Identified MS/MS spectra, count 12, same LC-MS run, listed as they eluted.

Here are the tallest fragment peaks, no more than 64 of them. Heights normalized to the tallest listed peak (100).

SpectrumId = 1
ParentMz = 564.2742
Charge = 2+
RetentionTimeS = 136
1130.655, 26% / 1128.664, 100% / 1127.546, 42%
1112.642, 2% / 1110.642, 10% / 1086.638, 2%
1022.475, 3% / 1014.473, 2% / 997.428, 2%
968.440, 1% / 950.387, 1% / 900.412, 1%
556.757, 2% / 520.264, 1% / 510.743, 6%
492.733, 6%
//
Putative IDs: {"NLNEHNHHL": "90%"}
PTMs: none; Calculated mass: 1126.5268 Da; Precursor error: +6.2 ppm
Peak identities: 520.26: y4, 900.41: y7, 1127.55: p

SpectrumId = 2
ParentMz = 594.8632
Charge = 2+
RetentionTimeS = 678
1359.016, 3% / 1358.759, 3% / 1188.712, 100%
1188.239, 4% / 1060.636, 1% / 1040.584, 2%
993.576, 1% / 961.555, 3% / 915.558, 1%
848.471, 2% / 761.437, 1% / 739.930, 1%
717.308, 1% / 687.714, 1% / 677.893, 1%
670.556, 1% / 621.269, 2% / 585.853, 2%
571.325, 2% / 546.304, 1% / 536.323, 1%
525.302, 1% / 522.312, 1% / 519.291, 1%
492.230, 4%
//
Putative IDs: {"KVLSNMIKQK": "90%"}
PTMs: none; Calculated mass: 1187.7060 Da; Precursor error: +4.9 ppm
Peak identities: 522.31: y9-NH3²⁺, 525.30: b5-NH3, 585.85: p-H2O²⁺, 761.44: y6, 848.47: y7, 961.56: y8, 1060.64: y9, 1188.71: p

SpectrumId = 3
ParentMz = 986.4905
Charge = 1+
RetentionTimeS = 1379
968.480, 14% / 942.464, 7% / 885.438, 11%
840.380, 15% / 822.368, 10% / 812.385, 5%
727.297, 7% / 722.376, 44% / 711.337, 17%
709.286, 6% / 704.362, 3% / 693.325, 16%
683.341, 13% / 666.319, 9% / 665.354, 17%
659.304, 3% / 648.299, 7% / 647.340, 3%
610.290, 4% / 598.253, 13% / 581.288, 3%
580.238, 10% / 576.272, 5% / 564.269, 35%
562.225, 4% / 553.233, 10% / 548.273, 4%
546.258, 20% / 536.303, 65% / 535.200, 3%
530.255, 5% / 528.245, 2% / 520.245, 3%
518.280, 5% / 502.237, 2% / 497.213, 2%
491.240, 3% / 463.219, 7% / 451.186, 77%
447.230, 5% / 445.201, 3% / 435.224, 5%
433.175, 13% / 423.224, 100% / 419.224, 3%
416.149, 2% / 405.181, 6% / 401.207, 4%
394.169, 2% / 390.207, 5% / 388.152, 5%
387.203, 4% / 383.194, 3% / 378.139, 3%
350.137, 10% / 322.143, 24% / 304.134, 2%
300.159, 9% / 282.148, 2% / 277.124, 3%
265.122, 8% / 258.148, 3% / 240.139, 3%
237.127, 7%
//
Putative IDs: {"TYGEIFEK": "99%"}
PTMs: none; Calculated mass: 985.4757 Da; Precursor error: +7.7 ppm
Peak identities: 237.13: a2, 258.15: y2-H2O, 265.12: b2, 277.12: internal-FE, 282.15: internal-GEI-H2O, 300.16: internal-GEI, 322.14: b3, 350.14: internal-YGE, 390.21: internal-EIF, 423.22: y3, 433.18: b4-H2O, 447.23: internal-GEIF, 451.19: b4, 463.22: internal-YGEI, 546.26: b5-H2O, 564.27: b5, 647.34: y5-H2O, 665.35: y5, 683.34: a6, 693.33: b6-H2O, 704.36: y6-H2O, 711.34: b6, 722.38: y6, 812.39: a7, 822.37: b7-H2O, 840.38: b7, 885.44: y7, 968.48: p-H2O

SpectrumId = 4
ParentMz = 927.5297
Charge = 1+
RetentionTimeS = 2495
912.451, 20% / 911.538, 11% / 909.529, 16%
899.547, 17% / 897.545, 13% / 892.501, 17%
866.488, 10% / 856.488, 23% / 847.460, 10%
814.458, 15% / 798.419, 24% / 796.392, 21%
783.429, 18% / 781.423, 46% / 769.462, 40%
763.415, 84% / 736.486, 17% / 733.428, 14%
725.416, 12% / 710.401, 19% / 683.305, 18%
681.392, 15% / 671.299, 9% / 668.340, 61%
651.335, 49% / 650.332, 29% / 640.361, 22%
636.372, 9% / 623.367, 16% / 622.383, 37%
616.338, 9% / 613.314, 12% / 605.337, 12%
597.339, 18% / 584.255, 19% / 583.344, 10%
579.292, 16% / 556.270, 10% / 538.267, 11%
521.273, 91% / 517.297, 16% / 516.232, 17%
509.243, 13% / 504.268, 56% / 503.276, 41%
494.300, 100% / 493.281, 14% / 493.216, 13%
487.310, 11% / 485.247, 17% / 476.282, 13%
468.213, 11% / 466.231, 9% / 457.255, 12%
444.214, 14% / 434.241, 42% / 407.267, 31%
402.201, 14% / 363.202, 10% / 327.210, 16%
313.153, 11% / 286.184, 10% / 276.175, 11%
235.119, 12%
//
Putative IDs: {"ASFKSFLK": "99%"}
PTMs: none; Calculated mass: 926.5226 Da; Precursor error: -0.1 ppm
Peak identities: 276.18: internal-FK, 363.20: internal-SFK, 407.27: y3, 434.24: b4, 476.28: y4-H2O, 493.28: a5, 494.30: y4, 521.27: b5, 622.38: y5, 650.33: b6-H2O, 668.34: b6, 763.42: b7-H2O, 769.46: y6, 781.42: b7, 856.49: y7, 909.53: p-H2O

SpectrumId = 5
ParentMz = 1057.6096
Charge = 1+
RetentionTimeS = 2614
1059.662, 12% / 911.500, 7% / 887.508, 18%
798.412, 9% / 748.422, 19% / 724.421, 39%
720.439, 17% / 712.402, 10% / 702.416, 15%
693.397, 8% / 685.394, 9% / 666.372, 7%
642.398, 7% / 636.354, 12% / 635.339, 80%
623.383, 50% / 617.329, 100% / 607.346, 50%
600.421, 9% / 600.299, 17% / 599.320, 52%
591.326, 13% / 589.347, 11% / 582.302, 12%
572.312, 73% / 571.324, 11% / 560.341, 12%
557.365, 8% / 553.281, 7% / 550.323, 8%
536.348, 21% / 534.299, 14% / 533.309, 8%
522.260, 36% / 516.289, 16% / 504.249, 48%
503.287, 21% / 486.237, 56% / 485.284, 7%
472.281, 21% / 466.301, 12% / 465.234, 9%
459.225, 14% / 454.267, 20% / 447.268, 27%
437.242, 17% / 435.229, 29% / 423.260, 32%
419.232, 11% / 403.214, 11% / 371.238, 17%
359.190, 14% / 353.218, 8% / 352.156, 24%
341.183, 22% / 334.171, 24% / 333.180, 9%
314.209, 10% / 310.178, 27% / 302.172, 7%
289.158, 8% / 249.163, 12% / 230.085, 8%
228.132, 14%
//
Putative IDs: {"GLYTSLIYK": "99%"}
PTMs: none; Calculated mass: 1056.5855 Da; Precursor error: +15.9 ppm
Peak identities: 302.17: internal-TSL, 310.18: y2, 314.21: internal-SLI, 334.17: b3, 352.16: internal-YTS, 423.26: y3, 435.23: b4, 465.23: internal-LYTS, 504.25: b5-H2O, 522.26: b5, 536.35: y4, 607.35: a6, 617.33: b6-H2O, 623.38: y5, 635.34: b6, 720.44: a7, 724.42: y6, 748.42: b7, 887.51: y7, 911.50: b8

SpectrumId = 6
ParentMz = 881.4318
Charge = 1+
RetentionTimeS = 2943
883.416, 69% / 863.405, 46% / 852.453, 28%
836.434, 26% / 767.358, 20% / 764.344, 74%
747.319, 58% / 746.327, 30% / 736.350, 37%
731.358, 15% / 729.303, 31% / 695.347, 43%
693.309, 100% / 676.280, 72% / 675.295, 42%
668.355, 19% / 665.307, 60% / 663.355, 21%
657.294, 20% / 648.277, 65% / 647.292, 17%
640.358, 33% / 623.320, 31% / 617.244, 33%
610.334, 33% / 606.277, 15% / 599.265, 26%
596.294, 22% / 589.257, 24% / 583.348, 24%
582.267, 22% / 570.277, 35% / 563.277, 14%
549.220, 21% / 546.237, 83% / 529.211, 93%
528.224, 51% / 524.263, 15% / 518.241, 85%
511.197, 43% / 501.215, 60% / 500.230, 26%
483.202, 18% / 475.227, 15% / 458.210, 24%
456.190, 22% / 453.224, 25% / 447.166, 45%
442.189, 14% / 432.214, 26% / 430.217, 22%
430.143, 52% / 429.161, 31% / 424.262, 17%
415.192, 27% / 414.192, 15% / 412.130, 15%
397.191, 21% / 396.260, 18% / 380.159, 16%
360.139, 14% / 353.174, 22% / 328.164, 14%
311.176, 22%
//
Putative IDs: {"SMNGGVFAV": "99%"}
PTMs: none; Calculated mass: 880.4113 Da; Precursor error: +15.0 ppm
Peak identities: 328.16: internal-NGGV, 360.14: internal-MNGG, 429.16: b5-H2O, 430.14: b5-NH3, 447.17: b5, 518.24: a6, 528.22: b6-H2O, 529.21: b6-NH3, 546.24: b6, 663.36: y7, 665.31: a7, 675.30: b7-H2O, 676.28: b7-NH3, 693.31: b7, 736.35: a8, 746.33: b8-H2O, 747.32: b8-NH3, 764.34: b8, 863.41: p-H2O

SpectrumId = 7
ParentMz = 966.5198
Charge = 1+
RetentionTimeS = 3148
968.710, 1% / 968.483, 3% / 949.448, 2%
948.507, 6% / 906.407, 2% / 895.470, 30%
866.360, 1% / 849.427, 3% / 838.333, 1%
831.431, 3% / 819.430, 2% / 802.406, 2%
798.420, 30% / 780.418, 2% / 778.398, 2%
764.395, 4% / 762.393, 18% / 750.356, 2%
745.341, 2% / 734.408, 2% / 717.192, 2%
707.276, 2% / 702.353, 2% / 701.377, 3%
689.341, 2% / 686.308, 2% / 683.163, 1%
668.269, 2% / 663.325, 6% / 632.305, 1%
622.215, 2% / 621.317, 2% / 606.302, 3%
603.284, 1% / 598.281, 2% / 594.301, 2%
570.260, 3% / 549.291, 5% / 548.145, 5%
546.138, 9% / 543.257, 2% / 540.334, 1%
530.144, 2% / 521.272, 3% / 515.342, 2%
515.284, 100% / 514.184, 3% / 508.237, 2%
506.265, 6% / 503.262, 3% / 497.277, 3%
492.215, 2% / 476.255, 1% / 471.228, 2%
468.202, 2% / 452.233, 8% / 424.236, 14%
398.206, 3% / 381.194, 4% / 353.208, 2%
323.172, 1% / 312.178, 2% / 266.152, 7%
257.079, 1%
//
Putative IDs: {"APPWPGGVSV": "99%"}
PTMs: none; Calculated mass: 965.4971 Da; Precursor error: +16.0 ppm
Peak identities: 266.15: b3, 381.19: internal-PPW, 398.21: internal-PGGVS, 424.24: a4, 452.23: b4, 497.28: y6-H2O, 515.28: y6, 549.29: b5, 594.30: internal-PWPGGV, 606.30: b6, 663.33: b7, 701.38: y7, 734.41: a8, 762.39: b8, 780.42: y8-H2O, 798.42: y8, 831.43: b9-H2O, 849.43: b9, 895.47: y9, 948.51: p-H2O

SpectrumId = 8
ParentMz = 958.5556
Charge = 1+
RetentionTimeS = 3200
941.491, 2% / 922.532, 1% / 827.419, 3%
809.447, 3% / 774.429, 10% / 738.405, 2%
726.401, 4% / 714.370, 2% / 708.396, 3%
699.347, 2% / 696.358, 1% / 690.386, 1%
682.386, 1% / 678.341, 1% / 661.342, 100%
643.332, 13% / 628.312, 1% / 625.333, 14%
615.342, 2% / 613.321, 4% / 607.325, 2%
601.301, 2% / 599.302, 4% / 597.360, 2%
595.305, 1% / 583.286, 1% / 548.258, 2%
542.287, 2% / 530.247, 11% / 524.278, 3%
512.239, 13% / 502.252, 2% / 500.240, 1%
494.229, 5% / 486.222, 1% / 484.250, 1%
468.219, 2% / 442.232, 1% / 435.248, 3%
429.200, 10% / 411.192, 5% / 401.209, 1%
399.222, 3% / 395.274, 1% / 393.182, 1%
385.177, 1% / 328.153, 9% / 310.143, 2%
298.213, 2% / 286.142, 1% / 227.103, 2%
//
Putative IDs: {"ALIPETTTL": "85%", "ALLIEEGTI": "10%"}
The fragments do not clearly separate these candidates.
PTMs: none; Calculated mass: 957.5383 Da; Precursor error: +10.5 ppm
Peak identities (top candidate): 227.10: internal-PE, 298.21: b3, 310.14: internal-PET-H2O, 328.15: internal-PET, 395.27: b4, 429.20: internal-PETT, 435.25: y4, 530.25: internal-PETTT, 643.33: y6-H2O, 661.34: y6, 708.40: b7-H2O, 726.40: b7, 774.43: y7, 809.45: b8-H2O

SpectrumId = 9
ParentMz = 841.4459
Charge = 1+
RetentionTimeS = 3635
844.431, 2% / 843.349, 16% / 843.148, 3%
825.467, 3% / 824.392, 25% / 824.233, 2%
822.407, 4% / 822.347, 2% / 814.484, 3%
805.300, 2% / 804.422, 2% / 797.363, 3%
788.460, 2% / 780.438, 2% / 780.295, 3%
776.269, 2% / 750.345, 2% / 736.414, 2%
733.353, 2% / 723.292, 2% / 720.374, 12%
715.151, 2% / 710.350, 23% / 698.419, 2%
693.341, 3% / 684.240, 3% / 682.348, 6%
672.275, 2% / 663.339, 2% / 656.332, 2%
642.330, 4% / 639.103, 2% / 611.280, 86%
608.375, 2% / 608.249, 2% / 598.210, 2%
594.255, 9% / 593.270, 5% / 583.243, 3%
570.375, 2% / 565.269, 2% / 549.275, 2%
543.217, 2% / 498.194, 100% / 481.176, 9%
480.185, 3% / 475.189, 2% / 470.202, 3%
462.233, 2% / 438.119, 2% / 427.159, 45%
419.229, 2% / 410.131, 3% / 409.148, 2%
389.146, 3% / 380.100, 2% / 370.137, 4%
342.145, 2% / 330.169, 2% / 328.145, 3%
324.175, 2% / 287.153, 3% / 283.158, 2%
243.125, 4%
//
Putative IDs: {"(-17.03)-QSNGGALVL": "99%"}
PTMs: cyclisation to pyroglutamate on the N-terminus; Calculated mass: 840.4341 Da; Precursor error: +5.3 ppm
Peak identities: 342.15: a4, 370.14: b4, 409.15: b5-H2O, 410.13: b5-NH3, 427.16: b5, 470.20: a6, 480.19: b6-H2O, 498.19: b6, 593.27: b7-H2O, 594.26: b7-NH3, 611.28: b7, 682.35: a8, 710.35: b8

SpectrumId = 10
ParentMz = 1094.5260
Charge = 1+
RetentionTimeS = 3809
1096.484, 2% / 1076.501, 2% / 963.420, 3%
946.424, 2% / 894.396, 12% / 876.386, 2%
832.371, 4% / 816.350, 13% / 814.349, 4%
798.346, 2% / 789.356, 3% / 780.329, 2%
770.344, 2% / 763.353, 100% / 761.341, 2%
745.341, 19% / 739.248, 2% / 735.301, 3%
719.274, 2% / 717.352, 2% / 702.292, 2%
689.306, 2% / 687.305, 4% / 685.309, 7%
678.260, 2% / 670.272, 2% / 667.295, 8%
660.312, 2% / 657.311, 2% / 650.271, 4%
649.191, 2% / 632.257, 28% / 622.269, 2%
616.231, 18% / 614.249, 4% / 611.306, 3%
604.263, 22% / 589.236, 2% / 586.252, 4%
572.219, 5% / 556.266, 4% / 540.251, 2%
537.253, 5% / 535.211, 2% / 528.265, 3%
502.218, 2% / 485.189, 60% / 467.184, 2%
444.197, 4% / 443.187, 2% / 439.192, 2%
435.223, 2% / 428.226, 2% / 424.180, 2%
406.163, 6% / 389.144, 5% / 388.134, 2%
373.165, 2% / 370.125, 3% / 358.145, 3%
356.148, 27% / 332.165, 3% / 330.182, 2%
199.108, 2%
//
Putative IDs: {"SLMPEEEFL": "99%"}
PTMs: none; Calculated mass: 1093.5002 Da; Precursor error: +17.0 ppm
Peak identities: 332.17: b3, 356.15: internal-PEE, 358.15: internal-MPE, 370.13: internal-EEE-H2O, 388.13: internal-EEE, 406.16: internal-EEF, 485.19: internal-PEEE, 535.21: internal-EEEF, 537.25: y4, 540.25: b5-H2O, 632.26: internal-PEEEF, 687.31: b6, 745.34: y6-H2O, 763.35: y6, 798.35: b7-H2O, 816.35: b7, 876.39: y7-H2O, 894.40: y7, 963.42: b8, 1076.50: p-H2O

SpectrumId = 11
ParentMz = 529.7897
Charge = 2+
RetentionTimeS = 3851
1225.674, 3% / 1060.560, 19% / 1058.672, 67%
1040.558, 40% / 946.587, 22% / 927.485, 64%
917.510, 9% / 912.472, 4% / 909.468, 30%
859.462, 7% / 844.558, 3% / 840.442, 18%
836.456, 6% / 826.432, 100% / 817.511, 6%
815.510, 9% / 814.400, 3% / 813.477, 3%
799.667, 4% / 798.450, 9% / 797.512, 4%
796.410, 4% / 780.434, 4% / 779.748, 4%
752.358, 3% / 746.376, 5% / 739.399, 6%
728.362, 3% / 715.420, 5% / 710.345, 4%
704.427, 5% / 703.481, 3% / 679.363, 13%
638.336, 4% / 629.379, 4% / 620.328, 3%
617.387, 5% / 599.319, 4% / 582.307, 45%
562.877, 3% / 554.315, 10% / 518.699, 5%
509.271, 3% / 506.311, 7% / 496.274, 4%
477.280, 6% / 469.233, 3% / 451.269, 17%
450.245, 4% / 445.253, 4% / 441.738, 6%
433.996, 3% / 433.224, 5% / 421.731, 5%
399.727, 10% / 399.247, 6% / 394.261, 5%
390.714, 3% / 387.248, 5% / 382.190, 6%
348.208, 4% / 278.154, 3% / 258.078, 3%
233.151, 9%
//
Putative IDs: {"SLLHMPFTI": "99%"}
PTMs: none; Calculated mass: 1057.5630 Da; Precursor error: +1.7 ppm
Peak identities: 233.15: y2, 382.19: internal-LHM, 451.27: b4, 554.32: a5, 582.31: b5, 679.36: b6, 826.43: b7, 840.44: y7-H2O, 909.47: b8-H2O, 927.49: b8

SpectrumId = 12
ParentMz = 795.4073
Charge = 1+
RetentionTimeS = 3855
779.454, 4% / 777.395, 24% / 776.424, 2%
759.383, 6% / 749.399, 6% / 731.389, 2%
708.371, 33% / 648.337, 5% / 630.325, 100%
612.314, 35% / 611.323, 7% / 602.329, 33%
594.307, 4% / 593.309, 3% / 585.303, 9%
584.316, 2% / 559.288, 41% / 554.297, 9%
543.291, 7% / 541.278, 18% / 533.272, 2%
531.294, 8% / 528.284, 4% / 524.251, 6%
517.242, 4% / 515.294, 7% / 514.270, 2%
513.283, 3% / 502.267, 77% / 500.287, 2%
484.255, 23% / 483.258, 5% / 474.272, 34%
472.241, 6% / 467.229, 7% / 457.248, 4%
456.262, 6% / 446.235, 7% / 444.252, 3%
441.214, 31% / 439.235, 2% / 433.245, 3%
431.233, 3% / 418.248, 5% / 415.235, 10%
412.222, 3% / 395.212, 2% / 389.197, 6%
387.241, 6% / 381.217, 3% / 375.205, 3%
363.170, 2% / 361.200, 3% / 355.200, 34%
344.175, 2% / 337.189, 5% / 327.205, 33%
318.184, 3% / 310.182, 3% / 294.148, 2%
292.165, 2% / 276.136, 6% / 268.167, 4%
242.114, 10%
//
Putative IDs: {"SPGLFGAF": "98%"}
PTMs: none; Calculated mass: 794.3963 Da; Precursor error: +4.7 ppm
Peak identities: 242.11: b3, 268.17: internal-PGL, 276.14: y3-H2O, 294.15: y3, 318.18: internal-GLF, 327.21: a4, 337.19: b4-H2O, 355.20: b4, 375.21: internal-GLFG, 415.24: internal-PGLF, 441.21: y4, 474.27: a5, 484.26: b5-H2O, 502.27: b5, 531.29: a6, 541.28: b6-H2O, 543.29: internal-PGLFGA, 554.30: y5, 559.29: b6, 602.33: a7, 611.32: y6, 612.31: b7-H2O, 630.33: b7, 708.37: y7, 777.40: p-H2O

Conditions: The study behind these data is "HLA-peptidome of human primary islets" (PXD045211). In terms of species, the sample is from Homo sapiens. Sample conditions: material: pancreatic islets; clinical group: non-diabetic donor; treatment: none (untreated); extract: HLA class I-bound peptides (W6/32 immunoprecipitation). Undigested sample; no protease applied. Spectrometer: timsTOF SCP.